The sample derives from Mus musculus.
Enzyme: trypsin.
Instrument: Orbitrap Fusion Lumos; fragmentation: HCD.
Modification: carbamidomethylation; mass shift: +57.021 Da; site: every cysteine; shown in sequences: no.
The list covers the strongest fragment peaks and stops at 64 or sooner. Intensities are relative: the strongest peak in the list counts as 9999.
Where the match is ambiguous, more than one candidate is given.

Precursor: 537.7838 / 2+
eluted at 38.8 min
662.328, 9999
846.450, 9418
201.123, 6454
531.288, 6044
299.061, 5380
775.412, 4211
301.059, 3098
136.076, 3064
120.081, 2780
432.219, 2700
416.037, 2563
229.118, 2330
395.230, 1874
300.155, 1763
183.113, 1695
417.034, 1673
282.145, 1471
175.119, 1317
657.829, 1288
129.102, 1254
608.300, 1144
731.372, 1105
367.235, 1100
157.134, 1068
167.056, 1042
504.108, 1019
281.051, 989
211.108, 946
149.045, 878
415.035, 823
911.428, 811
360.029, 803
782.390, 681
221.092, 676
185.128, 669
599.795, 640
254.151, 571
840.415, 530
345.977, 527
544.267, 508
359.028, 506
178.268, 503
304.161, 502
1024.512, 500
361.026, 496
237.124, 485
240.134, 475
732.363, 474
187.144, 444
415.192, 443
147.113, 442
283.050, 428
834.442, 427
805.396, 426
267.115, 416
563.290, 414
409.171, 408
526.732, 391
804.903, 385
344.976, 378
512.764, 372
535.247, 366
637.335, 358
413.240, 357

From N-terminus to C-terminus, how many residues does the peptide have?
Residues: 9.

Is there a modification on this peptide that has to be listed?
No modifications to list.

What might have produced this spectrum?
1. EVALMVQER (prob. 0.99)

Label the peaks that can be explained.
157.134	internal AL-CO
175.119	y1
185.128	internal AL
201.123	a2
211.108	b2-H2O
229.118	b2
282.145	b3-H2O
300.155	b3
304.161	y2
395.230	b4-H2O
413.240	b4
415.192	y3-NH3
432.219	y3
531.288	y4
662.328	y5
775.412	y6
846.450	y7

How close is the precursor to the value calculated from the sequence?
The theoretical value, m/z 537.7842, yields a relative error of -0.8 ppm.